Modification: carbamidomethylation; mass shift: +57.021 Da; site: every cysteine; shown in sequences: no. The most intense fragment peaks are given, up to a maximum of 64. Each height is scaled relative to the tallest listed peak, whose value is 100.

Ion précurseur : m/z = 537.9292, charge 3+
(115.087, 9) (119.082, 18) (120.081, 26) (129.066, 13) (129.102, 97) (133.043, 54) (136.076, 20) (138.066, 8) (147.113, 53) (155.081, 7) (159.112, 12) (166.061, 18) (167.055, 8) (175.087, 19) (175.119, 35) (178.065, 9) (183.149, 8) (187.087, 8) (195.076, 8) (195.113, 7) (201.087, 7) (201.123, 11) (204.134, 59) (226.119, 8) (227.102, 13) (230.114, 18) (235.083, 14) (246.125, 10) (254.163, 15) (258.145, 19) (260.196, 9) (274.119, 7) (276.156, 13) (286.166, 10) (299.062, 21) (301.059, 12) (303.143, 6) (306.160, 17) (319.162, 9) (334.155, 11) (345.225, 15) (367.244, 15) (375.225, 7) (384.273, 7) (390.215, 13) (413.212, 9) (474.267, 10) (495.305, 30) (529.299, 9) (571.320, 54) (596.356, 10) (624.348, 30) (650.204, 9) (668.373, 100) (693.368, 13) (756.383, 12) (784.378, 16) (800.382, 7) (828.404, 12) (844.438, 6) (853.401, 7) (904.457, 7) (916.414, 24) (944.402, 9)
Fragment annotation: y1 +R 175.119, y3 +LG 345.225, y4 +E 474.267, y5 +P 571.320, y5++ 286.166, y6 +P 668.373, y7 +C 828.404, b2 +RP 254.163, b3 +L 367.244, b4 +Q 495.305, b5 +E 624.348, b6 +C 784.378, b7 +C 944.402, a5 596.356, a6 756.383, a7 916.414, Imm-C(cam) 133.043
Assignment: RPLQECCPPELGR (confidence 99%)
Molecular formula: C66H110N22O21S2; Theoretical neutral mass: 1610.7657 Da; Cleavages seen: 10 of 12; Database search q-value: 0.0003; Protein's organism: Canis lupus; Observed mass: 1610.766 Da; Order not fixed by the main ion series: R1-P2, L11-G12

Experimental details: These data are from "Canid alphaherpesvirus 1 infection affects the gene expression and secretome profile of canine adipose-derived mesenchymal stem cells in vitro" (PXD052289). Species: Canis lupus familiaris. The sample: material: secretome (conditioned medium) of adipose-derived mesenchymal stem cells; medium: DMEM low glucose. The protease here was trypsin. The instrument used was Q Exactive Plus.